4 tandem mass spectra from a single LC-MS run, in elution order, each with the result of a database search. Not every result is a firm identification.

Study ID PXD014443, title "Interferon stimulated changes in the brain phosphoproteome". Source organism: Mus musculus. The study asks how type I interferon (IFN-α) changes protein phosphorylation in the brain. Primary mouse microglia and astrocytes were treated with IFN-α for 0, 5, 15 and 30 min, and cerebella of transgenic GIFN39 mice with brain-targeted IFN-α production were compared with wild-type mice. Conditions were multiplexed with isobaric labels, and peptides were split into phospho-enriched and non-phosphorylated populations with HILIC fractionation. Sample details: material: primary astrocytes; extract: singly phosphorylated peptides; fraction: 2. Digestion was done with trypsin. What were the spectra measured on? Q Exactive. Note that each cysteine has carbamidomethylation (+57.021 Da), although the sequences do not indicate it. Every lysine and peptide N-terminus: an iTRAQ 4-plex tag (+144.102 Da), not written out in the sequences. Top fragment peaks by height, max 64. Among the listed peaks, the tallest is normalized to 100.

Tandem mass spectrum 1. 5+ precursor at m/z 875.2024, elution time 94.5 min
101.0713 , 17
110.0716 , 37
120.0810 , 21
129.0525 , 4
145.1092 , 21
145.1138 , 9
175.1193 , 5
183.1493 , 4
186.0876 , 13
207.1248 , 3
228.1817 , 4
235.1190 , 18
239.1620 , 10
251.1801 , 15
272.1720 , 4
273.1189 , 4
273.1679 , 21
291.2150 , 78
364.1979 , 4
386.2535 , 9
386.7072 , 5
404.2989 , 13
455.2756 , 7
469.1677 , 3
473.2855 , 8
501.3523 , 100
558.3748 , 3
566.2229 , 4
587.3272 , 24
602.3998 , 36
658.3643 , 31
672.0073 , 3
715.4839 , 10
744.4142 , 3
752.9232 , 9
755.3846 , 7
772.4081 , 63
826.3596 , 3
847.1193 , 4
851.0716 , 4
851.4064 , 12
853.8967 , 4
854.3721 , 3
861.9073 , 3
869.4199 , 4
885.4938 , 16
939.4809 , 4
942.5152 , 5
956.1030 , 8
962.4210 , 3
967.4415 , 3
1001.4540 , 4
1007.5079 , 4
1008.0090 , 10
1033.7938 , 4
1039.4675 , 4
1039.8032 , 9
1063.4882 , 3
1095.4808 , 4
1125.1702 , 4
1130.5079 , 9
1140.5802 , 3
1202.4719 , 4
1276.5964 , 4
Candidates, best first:
1. QLSNANIGQSPHTDDHS(ph)DTDHEEDRDNQQFLTPIK at M+1 - 25%
2. QLSNANIGQSPHTDDHS(ph)DTDHEEDRDN(deam)QQFLTPIK - 20%
3. QLSNANIGQS(ph)PHTDDHSDTDHEEDRDNQQFLTPIK at M+1 - 15%
4. QLSNANIGQSPHTDDHSDT(ph)DHEEDRDNQQFLTPIK at M+1 - 10%
5. none of these - 30%
Annotation, taking the likeliest candidate:
101.0713 , 17 <immonium Q>
110.0716 , 37 <immonium H>
120.0810 , 21 <immonium F>
129.0525 , 4 <unassigned>
145.1092 , 21 <tag ion>
145.1138 , 9 <unassigned>
175.1193 , 5 <unassigned>
183.1493 , 4 <unassigned>
186.0876 , 13 <NA internal>
207.1248 , 3 <PH-CO internal>
228.1817 , 4 <unassigned>
235.1190 , 18 <PH internal>
239.1620 , 10 <unassigned>
251.1801 , 15 <y3++>
272.1720 , 4 <unassigned>
273.1189 , 4 <SNA internal>
273.1679 , 21 <b1>
291.2150 , 78 <y1>
364.1979 , 4 <unassigned>
386.2535 , 9 <b2>
386.7072 , 5 <unassigned>
404.2989 , 13 <y2>
455.2756 , 7 <b3-H2O>
469.1677 , 3 <HTDD internal>
473.2855 , 8 <b3>
501.3523 , 100 <y3>
558.3748 , 3 <unassigned>
566.2229 , 4 <PHTDD internal>
587.3272 , 24 <b4>
602.3998 , 36 <y4>
658.3643 , 31 <b5>
672.0073 , 3 <y15+++>
715.4839 , 10 <y5>
744.4142 , 3 <a6>
752.9232 , 9 <unassigned>
755.3846 , 7 <b6-NH3>
772.4081 , 63 <b6>
826.3596 , 3 <unassigned>
847.1193 , 4 <unassigned>
851.0716 , 4 <unassigned>
851.4064 , 12 <unassigned>
853.8967 , 4 <unassigned>
854.3721 , 3 <unassigned>
861.9073 , 3 <b15++>
869.4199 , 4 <unassigned>
885.4938 , 16 <b7>
939.4809 , 4 <unassigned>
942.5152 , 5 <b8>
956.1030 , 8 <unassigned>
962.4210 , 3 <unassigned>
967.4415 , 3 <unassigned>
1001.4540 , 4 <unassigned>
1007.5079 , 4 <y15++>
1008.0090 , 10 <y15++ isotope>
1033.7938 , 4 <unassigned>
1039.4675 , 4 <unassigned>
1039.8032 , 9 <unassigned>
1063.4882 , 3 <unassigned>
1095.4808 , 4 <unassigned>
1125.1702 , 4 <unassigned>
1130.5079 , 9 <b20-H3PO4++>
1140.5802 , 3 <b10-NH3>
1202.4719 , 4 <unassigned>
1276.5964 , 4 <unassigned>

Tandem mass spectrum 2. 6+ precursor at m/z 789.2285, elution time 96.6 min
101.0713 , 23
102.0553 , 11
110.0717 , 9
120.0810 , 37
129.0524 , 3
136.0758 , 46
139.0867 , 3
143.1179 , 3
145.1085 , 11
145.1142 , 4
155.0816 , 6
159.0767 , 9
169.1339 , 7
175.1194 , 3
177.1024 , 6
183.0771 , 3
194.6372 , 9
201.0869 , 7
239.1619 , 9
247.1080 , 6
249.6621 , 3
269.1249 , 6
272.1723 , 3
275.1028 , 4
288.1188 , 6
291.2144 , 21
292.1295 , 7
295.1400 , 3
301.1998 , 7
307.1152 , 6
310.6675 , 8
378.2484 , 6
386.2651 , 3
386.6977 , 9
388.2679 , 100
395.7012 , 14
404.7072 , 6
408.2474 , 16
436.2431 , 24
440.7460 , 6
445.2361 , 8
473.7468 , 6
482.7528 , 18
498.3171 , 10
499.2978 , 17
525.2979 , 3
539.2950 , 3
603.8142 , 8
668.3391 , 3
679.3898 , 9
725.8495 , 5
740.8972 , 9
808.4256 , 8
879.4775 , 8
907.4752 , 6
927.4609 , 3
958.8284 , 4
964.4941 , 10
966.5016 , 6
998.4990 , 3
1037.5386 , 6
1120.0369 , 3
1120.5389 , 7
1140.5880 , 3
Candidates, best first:
1. GPHPSSTVGLEEDSGKESSS(ph)PVALKGQGQGFQASAEYQPK at M+2 - 55%
2. GPHPSSTVGLEEDSGKES(ph)SSPVALKGQGQGFQASAEYQPK at M+2 - 15%
3. GPHPSSTVGLEEDSGKESS(ph)SPVALKGQGQGFQASAEYQPK at M+2 - 15%
4. none of these - 15%
Protein: Pleckstrin homology domain-containing family G member 3 (Plekhg3, Q4VAC9)
Annotation, taking the likeliest candidate:
101.0713 , 23 <immonium Q>
102.0553 , 11 <immonium E>
110.0717 , 9 <immonium H>
120.0810 , 37 <immonium F>
129.0524 , 3 <unassigned>
136.0758 , 46 <immonium Y>
139.0867 , 3 <unassigned>
143.1179 , 3 <unassigned>
145.1085 , 11 <tag ion>
145.1142 , 4 <unassigned>
155.0816 , 6 <unassigned>
159.0767 , 9 <AS internal>
169.1339 , 7 <unassigned>
175.1194 , 3 <unassigned>
177.1024 , 6 <unassigned>
183.0771 , 3 <AE-H2O internal>
194.6372 , 9 <y2++>
201.0869 , 7 <AE internal>
239.1619 , 9 <unassigned>
247.1080 , 6 <unassigned>
249.6621 , 3 <unassigned>
269.1249 , 6 <unassigned>
272.1723 , 3 <unassigned>
275.1028 , 4 <unassigned>
288.1188 , 6 <SAE internal>
291.2144 , 21 <y1>
292.1295 , 7 <YQ internal>
295.1400 , 3 <unassigned>
301.1998 , 7 <unassigned>
307.1152 , 6 <unassigned>
310.6675 , 8 <b5++>
378.2484 , 6 <unassigned>
386.2651 , 3 <unassigned>
386.6977 , 9 <unassigned>
388.2679 , 100 <y2>
395.7012 , 14 <b7-H2O++>
404.7072 , 6 <b7++>
408.2474 , 16 <a3>
436.2431 , 24 <b3>
440.7460 , 6 <unassigned>
445.2361 , 8 <b8-H2O++>
473.7468 , 6 <b9-H2O++>
482.7528 , 18 <b9++>
498.3171 , 10 <y3-H2O>
499.2978 , 17 <y3-NH3>
525.2979 , 3 <unassigned>
539.2950 , 3 <b10++>
603.8142 , 8 <b11++>
668.3391 , 3 <b12++>
679.3898 , 9 <y4>
725.8495 , 5 <b13++>
740.8972 , 9 <unassigned>
808.4256 , 8 <y5>
879.4775 , 8 <y6>
907.4752 , 6 <b8>
927.4609 , 3 <unassigned>
958.8284 , 4 <unassigned>
964.4941 , 10 <b9>
966.5016 , 6 <y7>
998.4990 , 3 <b17++>
1037.5386 , 6 <y8>
1120.0369 , 3 <b20-H3PO4++>
1120.5389 , 7 <b20-H3PO4++ isotope>
1140.5880 , 3 <unassigned>

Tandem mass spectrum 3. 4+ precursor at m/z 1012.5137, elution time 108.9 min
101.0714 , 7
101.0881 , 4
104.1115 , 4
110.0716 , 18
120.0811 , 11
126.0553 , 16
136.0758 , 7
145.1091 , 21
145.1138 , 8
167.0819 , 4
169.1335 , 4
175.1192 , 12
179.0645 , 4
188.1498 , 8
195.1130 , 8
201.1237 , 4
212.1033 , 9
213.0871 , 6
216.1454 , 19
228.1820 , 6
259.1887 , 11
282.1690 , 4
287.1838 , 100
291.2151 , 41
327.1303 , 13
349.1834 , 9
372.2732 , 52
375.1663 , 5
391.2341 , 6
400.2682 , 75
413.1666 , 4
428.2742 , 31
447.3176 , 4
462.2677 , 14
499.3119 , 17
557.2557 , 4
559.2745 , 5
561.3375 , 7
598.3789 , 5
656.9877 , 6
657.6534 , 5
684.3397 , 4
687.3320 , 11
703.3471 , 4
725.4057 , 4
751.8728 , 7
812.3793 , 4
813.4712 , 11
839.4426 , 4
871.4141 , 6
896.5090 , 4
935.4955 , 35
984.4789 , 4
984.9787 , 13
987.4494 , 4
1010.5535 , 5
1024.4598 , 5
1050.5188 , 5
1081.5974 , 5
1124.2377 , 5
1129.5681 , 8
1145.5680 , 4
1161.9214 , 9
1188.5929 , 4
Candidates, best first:
1. AAIPPPVYEEPDRPRS(ph)PTGPSNSFLANM(ox)GGTVAHK at M+2 - 45%
2. AAIPPPVY(ph)EEPDRPRSPTGPSNSFLANM(ox)GGTVAHK at M+2 - 15%
3. AAIPPPVYEEPDRPRSPTGPSNS(ph)FLANM(ox)GGTVAHK at M+2 - 10%
4. AAIPPPVYEEPDRPRSPTGPS(ph)NSFLANM(ox)GGTVAHK at M+2 - 10%
5. none of these - 20%
Annotation, taking the likeliest candidate:
101.0714 , 7 <unassigned>
101.0881 , 4 <unassigned>
104.1115 , 4 <unassigned>
110.0716 , 18 <immonium H>
120.0811 , 11 <immonium F>
126.0553 , 16 <unassigned>
136.0758 , 7 <immonium Y>
145.1091 , 21 <tag ion>
145.1138 , 8 <unassigned>
167.0819 , 4 <unassigned>
169.1335 , 4 <unassigned>
175.1192 , 12 <unassigned>
179.0645 , 4 <unassigned>
188.1498 , 8 <a1>
195.1130 , 8 <PP internal>
201.1237 , 4 <TV internal>
212.1033 , 9 <unassigned>
213.0871 , 6 <PD internal>
216.1454 , 19 <b1>
228.1820 , 6 <unassigned>
259.1887 , 11 <a2>
282.1690 , 4 <unassigned>
287.1838 , 100 <b2>
291.2151 , 41 <y1>
327.1303 , 13 <unassigned>
349.1834 , 9 <unassigned>
372.2732 , 52 <a3>
375.1663 , 5 <unassigned>
391.2341 , 6 <PPPV internal>
400.2682 , 75 <b3>
413.1666 , 4 <unassigned>
428.2742 , 31 <y2>
447.3176 , 4 <unassigned>
462.2677 , 14 <unassigned>
499.3119 , 17 <y3>
557.2557 , 4 <unassigned>
559.2745 , 5 <unassigned>
561.3375 , 7 <unassigned>
598.3789 , 5 <y4>
656.9877 , 6 <unassigned>
657.6534 , 5 <unassigned>
684.3397 , 4 <unassigned>
687.3320 , 11 <unassigned>
703.3471 , 4 <unassigned>
725.4057 , 4 <unassigned>
751.8728 , 7 <unassigned>
812.3793 , 4 <unassigned>
813.4712 , 11 <y7>
839.4426 , 4 <unassigned>
871.4141 , 6 <unassigned>
896.5090 , 4 <y8-CH4SO>
935.4955 , 35 <unassigned>
984.4789 , 4 <unassigned>
984.9787 , 13 <unassigned>
987.4494 , 4 <unassigned>
1010.5535 , 5 <y9-CH4SO>
1024.4598 , 5 <unassigned>
1050.5188 , 5 <unassigned>
1081.5974 , 5 <unassigned>
1124.2377 , 5 <unassigned>
1129.5681 , 8 <unassigned>
1145.5680 , 4 <unassigned>
1161.9214 , 9 <unassigned>
1188.5929 , 4 <unassigned>

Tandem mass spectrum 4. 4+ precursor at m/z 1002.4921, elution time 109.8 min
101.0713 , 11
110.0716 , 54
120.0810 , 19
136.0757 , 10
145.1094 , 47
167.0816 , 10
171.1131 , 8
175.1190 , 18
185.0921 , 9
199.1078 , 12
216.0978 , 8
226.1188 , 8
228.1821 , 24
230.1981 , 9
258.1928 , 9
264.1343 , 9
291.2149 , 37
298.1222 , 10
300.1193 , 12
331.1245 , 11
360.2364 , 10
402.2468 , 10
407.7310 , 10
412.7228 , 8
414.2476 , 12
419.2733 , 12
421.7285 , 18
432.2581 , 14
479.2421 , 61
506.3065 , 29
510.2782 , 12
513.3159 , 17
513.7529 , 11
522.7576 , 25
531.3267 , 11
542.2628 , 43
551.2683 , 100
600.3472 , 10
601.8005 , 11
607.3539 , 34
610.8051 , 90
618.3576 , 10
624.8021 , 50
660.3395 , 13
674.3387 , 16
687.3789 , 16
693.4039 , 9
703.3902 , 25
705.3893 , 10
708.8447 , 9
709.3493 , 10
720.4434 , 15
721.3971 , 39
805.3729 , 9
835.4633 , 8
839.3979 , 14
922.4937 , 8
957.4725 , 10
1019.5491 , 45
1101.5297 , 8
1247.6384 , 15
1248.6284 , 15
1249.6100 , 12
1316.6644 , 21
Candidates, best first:
1. LSSVSSHDSGFVSQDPTYSKPPS(ph)PMPSDITSQK at M+1 - 70%
2. LSSVSSHDSGFVSQDPTY(ph)SKPPSPMPSDITSQK at M+1 - 20%
Protein: Protein MTSS 2 (Mtss2, Q6P9S0)
Annotation, taking the likeliest candidate:
101.0713 , 11 <immonium Q>
110.0716 , 54 <immonium H>
120.0810 , 19 <immonium F>
136.0757 , 10 <immonium Y>
145.1094 , 47 <tag ion>
167.0816 , 10 <PS-H2O internal>
171.1131 , 8 <PT-CO internal>
175.1190 , 18 <unassigned>
185.0921 , 9 <PS internal>
199.1078 , 12 <PT internal>
216.0978 , 8 <SQ internal>
226.1188 , 8 <unassigned>
228.1821 , 24 <unassigned>
230.1981 , 9 <a1>
258.1928 , 9 <b1>
264.1343 , 9 <unassigned>
291.2149 , 37 <y1>
298.1222 , 10 <unassigned>
300.1193 , 12 <PSD internal>
331.1245 , 11 <SQD internal>
360.2364 , 10 <SK internal>
402.2468 , 10 <y2-NH3>
407.7310 , 10 <unassigned>
412.7228 , 8 <b7-H2O++>
414.2476 , 12 <b3-H2O>
419.2733 , 12 <y2>
421.7285 , 18 <b7++>
432.2581 , 14 <b3>
479.2421 , 61 <b8++>
506.3065 , 29 <y3>
510.2782 , 12 <y8++>
513.3159 , 17 <b4-H2O>
513.7529 , 11 <b9-H2O++>
522.7576 , 25 <b9++>
531.3267 , 11 <b4>
542.2628 , 43 <b10-H2O++>
551.2683 , 100 <b10++>
600.3472 , 10 <b5-H2O>
601.8005 , 11 <unassigned>
607.3539 , 34 <y4>
610.8051 , 90 <unassigned>
618.3576 , 10 <b5>
624.8021 , 50 <b11++>
660.3395 , 13 <unassigned>
674.3387 , 16 <b12++>
687.3789 , 16 <b6-H2O>
693.4039 , 9 <unassigned>
703.3902 , 25 <unassigned>
705.3893 , 10 <b6>
708.8447 , 9 <b13-H2O++>
709.3493 , 10 <b13-H2O++ isotope>
720.4434 , 15 <y5>
721.3971 , 39 <PTYSK internal>
805.3729 , 9 <unassigned>
835.4633 , 8 <y6>
839.3979 , 14 <b15++>
922.4937 , 8 <y7>
957.4725 , 10 <b8>
1019.5491 , 45 <y8>
1101.5297 , 8 <b10>
1247.6384 , 15 <y10>
1248.6284 , 15 <unassigned>
1249.6100 , 12 <unassigned>
1316.6644 , 21 <y11-H3PO4>